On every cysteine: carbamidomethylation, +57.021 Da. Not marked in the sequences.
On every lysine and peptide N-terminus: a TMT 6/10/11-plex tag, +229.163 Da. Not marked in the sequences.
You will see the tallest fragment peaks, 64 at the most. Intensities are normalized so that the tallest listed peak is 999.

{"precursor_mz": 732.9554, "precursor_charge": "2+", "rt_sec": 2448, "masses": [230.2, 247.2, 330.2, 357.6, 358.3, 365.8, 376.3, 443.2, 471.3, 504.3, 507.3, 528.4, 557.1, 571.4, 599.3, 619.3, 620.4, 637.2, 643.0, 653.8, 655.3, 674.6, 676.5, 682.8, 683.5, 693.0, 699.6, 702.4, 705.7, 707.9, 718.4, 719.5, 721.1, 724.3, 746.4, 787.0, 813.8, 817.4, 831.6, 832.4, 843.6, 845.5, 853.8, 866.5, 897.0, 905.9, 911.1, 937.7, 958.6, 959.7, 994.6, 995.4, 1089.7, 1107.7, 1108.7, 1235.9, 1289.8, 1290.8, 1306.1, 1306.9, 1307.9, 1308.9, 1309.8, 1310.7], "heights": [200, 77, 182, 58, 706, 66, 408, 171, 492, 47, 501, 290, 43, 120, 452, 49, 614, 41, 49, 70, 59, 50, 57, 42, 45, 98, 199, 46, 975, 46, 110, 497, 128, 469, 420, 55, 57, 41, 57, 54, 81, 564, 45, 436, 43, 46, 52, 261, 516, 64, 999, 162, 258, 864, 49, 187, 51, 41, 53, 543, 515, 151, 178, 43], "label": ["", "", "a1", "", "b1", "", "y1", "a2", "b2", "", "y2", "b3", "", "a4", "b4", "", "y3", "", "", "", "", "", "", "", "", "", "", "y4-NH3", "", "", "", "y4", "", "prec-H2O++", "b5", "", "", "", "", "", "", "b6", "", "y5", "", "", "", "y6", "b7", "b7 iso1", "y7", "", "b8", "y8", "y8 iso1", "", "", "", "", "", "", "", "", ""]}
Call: QIGAFVLMK
Confidence: secure
Modified residues: only the fixed ones
Elemental formula: C63[13C]8H119N13[15N]2O15S
Calculated monoisotopic mass: 1463.8940 Da
Precursor error: +1.5 ppm
Share of listed intensity explained: 65%
Bonds covered: 8 of 8
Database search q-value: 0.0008
From protein: Stress-70 protein, mitochondrial (HSPA9, P38646)
Protein positions: 165-173

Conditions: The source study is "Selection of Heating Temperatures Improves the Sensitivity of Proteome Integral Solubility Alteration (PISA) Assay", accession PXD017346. Species of origin: Homo sapiens. Sample conditions: material: cell line lysate. The digesting enzyme was trypsin. The measurements used Orbitrap Fusion as the mass spectrometer and CID for fragmentation. MS2 resolution: low (0.5 m/z tolerance).